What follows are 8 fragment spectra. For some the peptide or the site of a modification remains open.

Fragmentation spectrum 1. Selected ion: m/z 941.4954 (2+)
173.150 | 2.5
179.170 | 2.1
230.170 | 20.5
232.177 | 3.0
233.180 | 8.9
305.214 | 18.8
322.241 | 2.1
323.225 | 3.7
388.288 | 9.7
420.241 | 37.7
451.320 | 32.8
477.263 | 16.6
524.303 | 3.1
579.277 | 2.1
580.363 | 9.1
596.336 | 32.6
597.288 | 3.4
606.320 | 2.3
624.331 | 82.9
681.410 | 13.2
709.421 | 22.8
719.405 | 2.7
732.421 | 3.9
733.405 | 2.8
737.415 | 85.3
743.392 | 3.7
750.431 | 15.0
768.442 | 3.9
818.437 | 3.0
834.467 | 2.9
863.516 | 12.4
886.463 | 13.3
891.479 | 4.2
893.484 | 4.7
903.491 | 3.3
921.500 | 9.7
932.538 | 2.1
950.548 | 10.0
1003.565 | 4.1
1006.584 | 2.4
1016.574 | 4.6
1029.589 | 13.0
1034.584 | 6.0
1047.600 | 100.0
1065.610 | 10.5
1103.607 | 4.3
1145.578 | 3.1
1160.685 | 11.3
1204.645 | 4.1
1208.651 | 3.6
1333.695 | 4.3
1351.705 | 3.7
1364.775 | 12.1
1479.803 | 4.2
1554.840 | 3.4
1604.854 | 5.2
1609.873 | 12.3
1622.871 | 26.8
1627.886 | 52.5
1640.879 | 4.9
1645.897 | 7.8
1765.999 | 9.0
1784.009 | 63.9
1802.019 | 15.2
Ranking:
- [+304.2071]-N[+0.9840]GFLPS[+79.9663]LSTEK[+304.2071], 90%
Peaks accounted for: 1047.600 (y7-H3PO4), 737.415 (b4), 624.331 (b3), 420.241 (b1), 451.320 (y1), 596.336 (a3), 709.421 (a4), 305.214 (tag ion), 477.263 (b2), 750.431 (y4-H2O), 681.410 (y3), 863.516 (y5-H2O), 1364.775 (y10-H3PO4), 1160.685 (y8-H3PO4), 950.548 (y6-H3PO4), 580.363 (y2), 1016.574 (b7-H3PO4), 1333.695 (b10-H3PO4), 1103.607 (b8-H3PO4), 1204.645 (b9-H3PO4), 768.442 (y4), 903.491 (b6-H3PO4), 524.303 (y7-H3PO4++), 1145.578 (y7), 834.467 (b5), 719.405 (b4-H2O), 606.320 (b3-H2O)

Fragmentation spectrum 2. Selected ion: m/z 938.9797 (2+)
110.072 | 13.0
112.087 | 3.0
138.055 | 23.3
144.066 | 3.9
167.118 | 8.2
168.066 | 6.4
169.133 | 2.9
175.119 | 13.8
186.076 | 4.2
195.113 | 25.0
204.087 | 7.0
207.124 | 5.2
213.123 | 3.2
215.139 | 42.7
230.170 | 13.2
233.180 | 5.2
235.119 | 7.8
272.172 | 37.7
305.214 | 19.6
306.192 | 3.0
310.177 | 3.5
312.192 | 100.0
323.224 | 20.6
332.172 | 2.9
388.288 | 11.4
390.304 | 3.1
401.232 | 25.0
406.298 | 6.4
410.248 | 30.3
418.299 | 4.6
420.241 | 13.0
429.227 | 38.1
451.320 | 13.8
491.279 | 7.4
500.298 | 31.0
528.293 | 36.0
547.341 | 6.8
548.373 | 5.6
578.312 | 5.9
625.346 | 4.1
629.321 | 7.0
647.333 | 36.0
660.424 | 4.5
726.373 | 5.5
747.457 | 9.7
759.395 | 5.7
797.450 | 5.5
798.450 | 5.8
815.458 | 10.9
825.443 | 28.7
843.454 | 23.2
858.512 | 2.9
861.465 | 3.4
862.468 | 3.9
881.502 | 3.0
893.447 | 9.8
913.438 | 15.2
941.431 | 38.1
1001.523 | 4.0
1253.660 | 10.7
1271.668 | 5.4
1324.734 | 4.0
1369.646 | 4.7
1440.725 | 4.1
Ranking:
- [+304.2071]-DASS[+79.9663]PVPPPHVPPPV, 99%
Peaks accounted for: 312.192 (y3), 215.139 (y2), 429.227 (PPPH internal), 941.431 (b6), 528.293 (PPPHV internal), 647.333 (b4-H3PO4), 843.454 (b6-H3PO4), 305.214 (tag ion), 913.438 (a6), 110.072 (immonium H), 420.241 (b1), 491.279 (b2), 578.312 (b3), 1271.668 (b10-H3PO4), 1369.646 (b10), 625.346 (PVPPPH internal), 332.172 (PPH internal)

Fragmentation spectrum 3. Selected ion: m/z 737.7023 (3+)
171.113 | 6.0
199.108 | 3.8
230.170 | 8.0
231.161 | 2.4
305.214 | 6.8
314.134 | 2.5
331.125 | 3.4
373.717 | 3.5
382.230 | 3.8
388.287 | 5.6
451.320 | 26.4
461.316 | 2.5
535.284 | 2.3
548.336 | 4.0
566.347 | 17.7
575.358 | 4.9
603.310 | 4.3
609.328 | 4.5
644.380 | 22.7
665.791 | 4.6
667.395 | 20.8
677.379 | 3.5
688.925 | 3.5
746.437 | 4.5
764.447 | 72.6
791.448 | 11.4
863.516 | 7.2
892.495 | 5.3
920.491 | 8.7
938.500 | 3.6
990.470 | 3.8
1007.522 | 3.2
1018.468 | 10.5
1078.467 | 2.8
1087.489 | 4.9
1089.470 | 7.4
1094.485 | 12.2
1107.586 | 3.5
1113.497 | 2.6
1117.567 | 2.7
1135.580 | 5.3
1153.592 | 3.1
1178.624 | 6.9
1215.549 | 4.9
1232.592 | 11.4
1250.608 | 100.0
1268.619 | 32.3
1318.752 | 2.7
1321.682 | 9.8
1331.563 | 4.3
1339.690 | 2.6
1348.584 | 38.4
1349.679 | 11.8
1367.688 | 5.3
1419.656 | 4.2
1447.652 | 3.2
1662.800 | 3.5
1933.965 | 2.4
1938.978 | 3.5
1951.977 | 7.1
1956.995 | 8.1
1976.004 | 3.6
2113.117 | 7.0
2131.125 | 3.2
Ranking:
- [+304.2071]-RNSFESQDVPT[+79.9663]N[+0.9840]K[+304.2071], 60%
- another sequence or form, 40%
Peaks accounted for: 1250.608 (b8-H2O), 1268.619 (b8), 451.320 (y1), 644.380 (b3-H2O), 566.347 (y2), 1349.679 (b9-H2O), 791.448 (b4-H2O), 920.491 (b5-H2O), 305.214 (tag ion), 1135.580 (b7-H2O), 1367.688 (b9), 575.358 (b2), 746.437 (y4-H3PO4), 548.336 (y2-H2O), 938.500 (b5), 1662.800 (b12-H3PO4), 331.125 (SQD internal), 1007.522 (b6-H2O), 1153.592 (b7), 1339.690 (a9), 461.316 (b1), 231.161 (b1++)

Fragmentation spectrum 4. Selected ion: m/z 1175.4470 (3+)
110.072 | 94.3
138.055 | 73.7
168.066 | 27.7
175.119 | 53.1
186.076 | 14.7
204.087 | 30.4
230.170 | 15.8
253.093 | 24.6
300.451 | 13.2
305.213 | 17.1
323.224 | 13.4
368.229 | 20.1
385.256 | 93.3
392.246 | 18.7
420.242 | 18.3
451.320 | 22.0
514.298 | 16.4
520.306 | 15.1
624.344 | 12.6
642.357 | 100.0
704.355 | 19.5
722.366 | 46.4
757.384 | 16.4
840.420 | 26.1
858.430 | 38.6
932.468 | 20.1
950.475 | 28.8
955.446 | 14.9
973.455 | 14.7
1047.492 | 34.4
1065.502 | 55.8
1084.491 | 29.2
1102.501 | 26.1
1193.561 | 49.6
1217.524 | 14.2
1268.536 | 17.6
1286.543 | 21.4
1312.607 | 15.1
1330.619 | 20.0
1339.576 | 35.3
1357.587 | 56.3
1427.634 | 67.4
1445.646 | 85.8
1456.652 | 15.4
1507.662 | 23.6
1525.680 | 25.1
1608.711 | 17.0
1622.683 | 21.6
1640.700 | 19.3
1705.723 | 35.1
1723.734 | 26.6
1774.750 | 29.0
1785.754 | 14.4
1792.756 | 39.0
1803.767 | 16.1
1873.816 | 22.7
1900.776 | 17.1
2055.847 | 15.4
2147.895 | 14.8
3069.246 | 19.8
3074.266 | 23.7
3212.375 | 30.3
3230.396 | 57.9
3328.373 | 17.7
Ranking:
- [+304.2071]-SQSDLDDQHDY[+79.9663]DS[+79.9663]VAS[+79.9663]DEDTDQEPLR, 45%
- another sequence or form, 55%
Peaks accounted for: 642.357 (y5), 110.072 (immonium H), 385.256 (y3), 1445.646 (b10), 1427.634 (b10-H2O), 1357.587 (y12-H3PO4), 1065.502 (b7), 175.119 (y1), 1193.561 (b8), 722.366 (b4), 858.430 (y7), 1047.492 (b7-H2O), 1084.491 (y9-H2O), 950.475 (b6), 840.420 (y7-H2O), 1102.501 (y9), 253.093 (HD internal), 1286.543 (y11-H3PO4), 932.468 (b6-H2O), 368.229 (y3-NH3), 1330.619 (b9), 704.355 (b4-H2O), 392.246 (b1), 305.213 (tag ion), 757.384 (y6), 514.298 (y4), 1456.652 (y13-H3PO4), 520.306 (b2), 1312.607 (b9-H2O), 955.446 (y8-H2O), 973.455 (y8), 1217.524 (y10), 624.344 (y5-H2O)

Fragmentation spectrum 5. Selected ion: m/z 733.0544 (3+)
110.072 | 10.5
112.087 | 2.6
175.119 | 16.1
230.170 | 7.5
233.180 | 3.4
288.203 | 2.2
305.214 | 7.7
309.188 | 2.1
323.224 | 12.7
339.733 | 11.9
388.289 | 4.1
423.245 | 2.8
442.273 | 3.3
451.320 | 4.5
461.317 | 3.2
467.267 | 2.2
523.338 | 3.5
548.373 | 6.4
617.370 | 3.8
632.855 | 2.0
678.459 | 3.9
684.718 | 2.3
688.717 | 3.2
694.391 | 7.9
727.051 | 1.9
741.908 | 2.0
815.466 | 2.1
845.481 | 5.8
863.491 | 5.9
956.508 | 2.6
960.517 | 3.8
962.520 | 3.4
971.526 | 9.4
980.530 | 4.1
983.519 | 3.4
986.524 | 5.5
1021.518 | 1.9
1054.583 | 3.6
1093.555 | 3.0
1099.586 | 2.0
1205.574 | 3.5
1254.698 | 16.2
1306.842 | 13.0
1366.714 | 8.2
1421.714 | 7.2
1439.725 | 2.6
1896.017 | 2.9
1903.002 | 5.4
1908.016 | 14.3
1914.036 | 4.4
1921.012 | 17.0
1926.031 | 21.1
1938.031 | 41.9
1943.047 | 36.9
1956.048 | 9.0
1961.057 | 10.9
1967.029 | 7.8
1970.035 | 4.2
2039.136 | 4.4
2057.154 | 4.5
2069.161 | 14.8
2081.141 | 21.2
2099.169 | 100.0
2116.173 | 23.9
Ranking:
- [+304.2071]-RSS[+79.9663]LN[+0.9840]SISSSDAK[+304.2071]R, 55%
- another sequence or form, 45%
Peaks accounted for: 1254.698 (y9), 175.119 (y1), 339.733 (y3++), 305.214 (tag ion), 1421.714 (b11-H3PO4), 863.491 (y5-NH3), 845.481 (b5-H3PO4), 678.459 (y3), 617.370 (b3-H3PO4), 1054.583 (y7), 461.317 (b1), 423.245 (b5-H3PO4++), 112.087 (immonium R-NH3), 309.188 (b3-H3PO4++), 741.908 (y11++), 727.051 (precursor-H2O+++)

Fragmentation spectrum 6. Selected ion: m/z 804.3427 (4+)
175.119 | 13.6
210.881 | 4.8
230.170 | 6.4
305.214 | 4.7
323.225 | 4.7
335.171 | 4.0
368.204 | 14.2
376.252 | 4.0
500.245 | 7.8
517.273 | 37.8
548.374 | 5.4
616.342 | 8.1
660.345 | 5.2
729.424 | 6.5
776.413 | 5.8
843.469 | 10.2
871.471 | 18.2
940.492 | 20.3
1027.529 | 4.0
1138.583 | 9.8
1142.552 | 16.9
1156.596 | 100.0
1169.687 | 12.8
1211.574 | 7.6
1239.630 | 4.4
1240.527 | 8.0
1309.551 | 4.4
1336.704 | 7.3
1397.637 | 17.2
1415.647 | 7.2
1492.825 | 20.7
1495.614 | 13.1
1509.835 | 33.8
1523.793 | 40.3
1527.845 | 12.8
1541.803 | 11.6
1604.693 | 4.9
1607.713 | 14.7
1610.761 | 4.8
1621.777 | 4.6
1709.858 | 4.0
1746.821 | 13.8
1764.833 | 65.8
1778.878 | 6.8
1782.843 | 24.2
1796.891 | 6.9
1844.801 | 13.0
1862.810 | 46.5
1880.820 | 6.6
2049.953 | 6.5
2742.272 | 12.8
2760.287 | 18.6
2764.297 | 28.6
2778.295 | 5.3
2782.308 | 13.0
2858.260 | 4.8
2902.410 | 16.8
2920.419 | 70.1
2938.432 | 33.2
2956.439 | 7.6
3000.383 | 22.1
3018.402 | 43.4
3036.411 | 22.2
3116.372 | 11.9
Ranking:
- [+304.2071]-AHSRDS[+79.9663]SDS[+79.9663]ADGRAT[+79.9663]PSENLVPSSAR, 60%
- [+304.2071]-AHSRDSS[+79.9663]DS[+79.9663]ADGRAT[+79.9663]PSENLVPSSAR, 30%
The doubt is over which residue is modified.
Peaks accounted for (top candidate): 1156.596 (y11), 1523.793 (y15-H3PO4), 517.273 (y5), 940.492 (b6-H3PO4), 871.471 (b5), 1142.552 (b8-H3PO4), 175.119 (y1), 1495.614 (b11-H3PO4), 843.469 (y8), 1138.583 (y11-H2O), 616.342 (y6), 1240.527 (b8), 500.245 (y5-NH3), 729.424 (y7), 305.214 (tag ion), 1621.777 (y15), 1239.630 (y12-H3PO4), 1309.551 (b9-H3PO4), 376.252 (b1), 1027.529 (b7-H3PO4), 1709.858 (y17-H3PO4)

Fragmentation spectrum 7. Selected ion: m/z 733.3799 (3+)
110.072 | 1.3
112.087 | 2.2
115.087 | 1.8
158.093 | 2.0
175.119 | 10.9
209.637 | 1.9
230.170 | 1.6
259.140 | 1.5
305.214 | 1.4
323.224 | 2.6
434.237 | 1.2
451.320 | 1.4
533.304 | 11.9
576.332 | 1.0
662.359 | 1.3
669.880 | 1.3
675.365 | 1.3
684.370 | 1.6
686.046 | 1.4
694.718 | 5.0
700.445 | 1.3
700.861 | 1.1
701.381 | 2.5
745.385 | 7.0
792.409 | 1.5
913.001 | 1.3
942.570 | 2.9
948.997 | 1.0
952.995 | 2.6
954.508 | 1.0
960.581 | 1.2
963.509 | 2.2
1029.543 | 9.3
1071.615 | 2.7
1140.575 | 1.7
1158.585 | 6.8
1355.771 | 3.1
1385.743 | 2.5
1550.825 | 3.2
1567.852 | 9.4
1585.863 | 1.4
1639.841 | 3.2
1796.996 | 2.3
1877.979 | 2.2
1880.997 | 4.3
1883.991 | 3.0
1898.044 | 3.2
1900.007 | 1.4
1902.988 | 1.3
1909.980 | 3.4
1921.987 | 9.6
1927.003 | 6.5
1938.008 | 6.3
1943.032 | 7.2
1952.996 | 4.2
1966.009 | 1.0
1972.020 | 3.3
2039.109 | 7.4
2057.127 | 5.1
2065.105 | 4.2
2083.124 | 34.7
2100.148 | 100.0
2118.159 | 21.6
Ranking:
- [+304.2071]-RGIS[+79.9663]LEEGARPDVSATR, 99%
Peaks accounted for: 533.304 (y5), 175.119 (y1), 1567.852 (b12-H3PO4), 1029.543 (y10), 745.385 (y7), 1158.585 (y11), 1639.841 (y16-H3PO4), 1355.771 (b10-H3PO4), 942.570 (b6-H3PO4), 1071.615 (b7-H3PO4), 112.087 (immonium R-NH3), 158.093 (y1-NH3), 1140.575 (y11-H2O), 259.140 (y2-NH3), 305.214 (tag ion), 913.001 (b15-H3PO4++), 700.445 (b4-H3PO4), 434.237 (y4), 700.861 (y13++), 954.508 (y9-H2O)

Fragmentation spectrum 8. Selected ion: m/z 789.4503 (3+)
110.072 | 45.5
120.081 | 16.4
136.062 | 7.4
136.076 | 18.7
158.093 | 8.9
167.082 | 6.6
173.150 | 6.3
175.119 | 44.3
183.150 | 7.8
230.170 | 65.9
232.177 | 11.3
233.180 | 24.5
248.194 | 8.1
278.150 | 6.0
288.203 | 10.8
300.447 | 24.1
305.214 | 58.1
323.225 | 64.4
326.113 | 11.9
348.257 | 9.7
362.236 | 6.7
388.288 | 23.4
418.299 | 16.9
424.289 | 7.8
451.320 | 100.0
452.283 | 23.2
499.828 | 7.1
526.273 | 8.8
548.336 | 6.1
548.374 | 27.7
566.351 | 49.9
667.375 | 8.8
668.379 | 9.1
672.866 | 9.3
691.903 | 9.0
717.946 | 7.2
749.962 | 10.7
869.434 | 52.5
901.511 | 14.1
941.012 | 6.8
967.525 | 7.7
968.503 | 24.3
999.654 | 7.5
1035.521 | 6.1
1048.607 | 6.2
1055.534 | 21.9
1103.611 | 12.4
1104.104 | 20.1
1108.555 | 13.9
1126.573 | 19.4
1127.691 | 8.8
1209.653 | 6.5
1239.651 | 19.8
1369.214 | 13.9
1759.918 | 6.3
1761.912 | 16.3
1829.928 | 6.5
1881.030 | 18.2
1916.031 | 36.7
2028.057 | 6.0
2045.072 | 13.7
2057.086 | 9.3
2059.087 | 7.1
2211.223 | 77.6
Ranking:
- [+304.2071]-FNTSDVSAIEK[+304.2071]N[+0.9840]K[+304.2071], 99%
Peaks accounted for: 451.320 (y1), 305.214 (tag ion), 869.434 (b5), 566.351 (y2), 1916.031 (b12), 968.503 (b6), 452.283 (b1), 1055.534 (b7), 1239.651 (b9), 1126.573 (b8), 120.081 (immonium F), 1108.555 (b8-H2O), 1127.691 (y4), 667.375 (b3), 424.289 (a1), 499.828 (y3++), 548.336 (y2-H2O)

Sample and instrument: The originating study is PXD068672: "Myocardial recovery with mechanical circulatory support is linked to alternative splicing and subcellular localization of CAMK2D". Species: Homo sapiens. SP3 digestion with Lys-C/trypsin, serial TiO2 then Fe-NTA phosphopeptide enrichment, TMTpro labelling, high-pH reversed-phase fractionation into 12 fractions, nanoLC C18 on Q Exactive HF-X, MS2 by HCD. For digestion, trypsin was used. The mass spectrometer used for acquisition was Q Exactive HF-X. Processing: isotope clusters collapsed and converted to charge 1; other peaks left as measured.